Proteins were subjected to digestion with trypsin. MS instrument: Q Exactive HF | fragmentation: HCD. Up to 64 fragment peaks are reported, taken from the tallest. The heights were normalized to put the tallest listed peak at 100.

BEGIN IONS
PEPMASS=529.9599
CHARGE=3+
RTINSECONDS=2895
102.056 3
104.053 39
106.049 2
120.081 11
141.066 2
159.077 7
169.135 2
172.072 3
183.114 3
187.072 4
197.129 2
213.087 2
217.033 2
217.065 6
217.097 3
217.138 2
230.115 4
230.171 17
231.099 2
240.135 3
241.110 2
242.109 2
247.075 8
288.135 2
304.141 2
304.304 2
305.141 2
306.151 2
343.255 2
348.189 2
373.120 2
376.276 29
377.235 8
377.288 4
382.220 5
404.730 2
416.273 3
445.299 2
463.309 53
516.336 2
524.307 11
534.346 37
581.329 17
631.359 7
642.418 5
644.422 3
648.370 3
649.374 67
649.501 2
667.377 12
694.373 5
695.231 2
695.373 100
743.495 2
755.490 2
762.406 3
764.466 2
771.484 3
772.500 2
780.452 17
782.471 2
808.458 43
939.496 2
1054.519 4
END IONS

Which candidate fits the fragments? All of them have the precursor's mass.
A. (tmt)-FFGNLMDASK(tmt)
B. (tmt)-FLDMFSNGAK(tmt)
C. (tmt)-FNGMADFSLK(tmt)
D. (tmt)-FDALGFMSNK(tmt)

(tmt)-FFGNLMDASK(tmt), labeled A. The counts of b and y ions that match are 11 for A, 2 for B, 2 for C and 2 for D.

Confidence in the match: almost certain
Fragment ions: 104.053 = imm(M), 120.081 = imm(F), 141.066 = internal AS-H2O, 159.077 = internal AS, 172.072 = internal GN, 187.072 = internal DA, 230.171 = tag ion, 247.075 = internal MD, 376.276 = y1, 377.235 = b1, 445.299 = y2-H2O, 463.309 = y2, 516.336 = y3-H2O, 524.307 = b2, 534.346 = y3, 581.329 = b3, 631.359 = y4-H2O, 649.374 = y4, 667.377 = a4, 695.373 = b4, 762.406 = y5-H2O, 808.458 = b5, 939.496 = b6, 1054.519 = b7